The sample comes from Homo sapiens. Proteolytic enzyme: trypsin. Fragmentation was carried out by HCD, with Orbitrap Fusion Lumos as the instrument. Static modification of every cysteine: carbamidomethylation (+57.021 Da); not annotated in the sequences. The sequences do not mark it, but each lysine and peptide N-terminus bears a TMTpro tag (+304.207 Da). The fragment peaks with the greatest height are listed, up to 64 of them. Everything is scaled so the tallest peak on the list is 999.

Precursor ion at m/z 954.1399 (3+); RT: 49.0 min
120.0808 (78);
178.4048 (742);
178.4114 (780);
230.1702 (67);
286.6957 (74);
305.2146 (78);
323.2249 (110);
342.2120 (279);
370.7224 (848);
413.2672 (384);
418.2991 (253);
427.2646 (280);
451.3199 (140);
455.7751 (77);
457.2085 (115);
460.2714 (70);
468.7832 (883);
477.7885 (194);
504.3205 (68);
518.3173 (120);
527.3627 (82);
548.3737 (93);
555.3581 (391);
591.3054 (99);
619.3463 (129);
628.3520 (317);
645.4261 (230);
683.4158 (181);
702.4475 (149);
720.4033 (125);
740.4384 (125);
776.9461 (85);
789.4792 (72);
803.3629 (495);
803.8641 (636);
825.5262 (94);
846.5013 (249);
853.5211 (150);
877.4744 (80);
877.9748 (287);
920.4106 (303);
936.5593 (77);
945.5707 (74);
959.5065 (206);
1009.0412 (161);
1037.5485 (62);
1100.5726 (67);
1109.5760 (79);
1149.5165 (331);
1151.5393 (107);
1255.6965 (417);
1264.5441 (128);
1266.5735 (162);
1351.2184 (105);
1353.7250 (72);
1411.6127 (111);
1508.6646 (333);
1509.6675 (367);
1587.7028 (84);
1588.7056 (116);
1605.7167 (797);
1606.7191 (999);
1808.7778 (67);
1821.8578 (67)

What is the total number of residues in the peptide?
23 residues in total.

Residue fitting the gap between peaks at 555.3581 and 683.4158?
The peaks are 128.0577 apart, matching glutamine (Q) with residue mass 128.0586.

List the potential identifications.
  LHQGITVSDPPFDTQPRPDDSFS (99%)

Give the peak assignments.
[(1606.7191, "y14 isotope"), (468.7832, "b6-H2O++"), (370.7224, "b4++"), (1605.7167, "y14"), (803.8641, "y14++ isotope"), (803.3629, "y14++"), (1255.6965, "b9"), (555.3581, "b2"), (1509.6675, "y13 isotope"), (1508.6646, "y13"), (1149.5165, "y10"), (628.3520, "b9++"), (920.4106, "y8"), (427.2646, "b5++"), (342.2120, "b3++"), (418.2991, "b1"), (477.7885, "b6++"), (683.4158, "b3"), (853.5211, "b5"), (619.3463, "b9-H2O++"), (1264.5441, "y11"), (740.4384, "b4"), (518.3173, "b7-H2O++"), (1588.7056, "y14-NH3"), (457.2085, "internal DPPF"), (1411.6127, "y12"), (825.5262, "a5"), (1587.7028, "y14-H2O"), (527.3627, "a2"), (305.2146, "tag ion"), (120.0808, "imm. F"), (936.5593, "b6-H2O")]